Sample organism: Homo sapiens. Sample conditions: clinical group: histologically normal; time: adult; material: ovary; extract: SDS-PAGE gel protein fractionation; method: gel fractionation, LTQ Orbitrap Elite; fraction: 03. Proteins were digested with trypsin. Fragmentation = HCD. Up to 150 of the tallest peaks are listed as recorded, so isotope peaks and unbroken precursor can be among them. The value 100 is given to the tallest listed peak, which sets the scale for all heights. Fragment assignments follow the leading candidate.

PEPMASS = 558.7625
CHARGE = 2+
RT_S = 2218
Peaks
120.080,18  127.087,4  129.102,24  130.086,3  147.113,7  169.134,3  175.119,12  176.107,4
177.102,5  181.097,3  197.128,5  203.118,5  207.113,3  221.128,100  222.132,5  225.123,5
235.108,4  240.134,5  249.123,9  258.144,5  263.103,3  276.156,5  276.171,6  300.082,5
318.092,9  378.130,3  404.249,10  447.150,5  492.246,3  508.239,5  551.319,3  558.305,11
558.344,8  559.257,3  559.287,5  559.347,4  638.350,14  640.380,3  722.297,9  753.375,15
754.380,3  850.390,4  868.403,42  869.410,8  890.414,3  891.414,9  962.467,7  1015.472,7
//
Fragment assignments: 221.128 a2+; 868.403 y7+; 129.102 y1-H2O+; 120.080 imm(F); 753.375 y6+; 638.350 y5+; 404.249 y3+; 249.123 b2+; 318.092 int. DDS; 869.410 y7+ iso1; 147.113 y1+; 1015.472 y8+; 276.171 int. FK; 276.156 y2+; 508.239 y8++; 258.144 y2-H2O+; 300.082 int. DDS-H2O; 222.132 a2+ iso1; 850.390 y7-H2O+; 235.108 int. SF; 754.380 y6+ iso1; 130.086 y1-NH3+; 492.246 int. SFKE; 207.113 int. SF-CO; 378.130 int. FDD; 263.103 int. FD; 551.319 y4+
Candidate: TFDDSFKEK, probability 99%
Theoretical neutral mass: 1115.5135 Da
Intensity explained: 74%
Bonds covered: 8 of 8
Precursor neutral mass: 1115.510 Da
Order taken from the database: none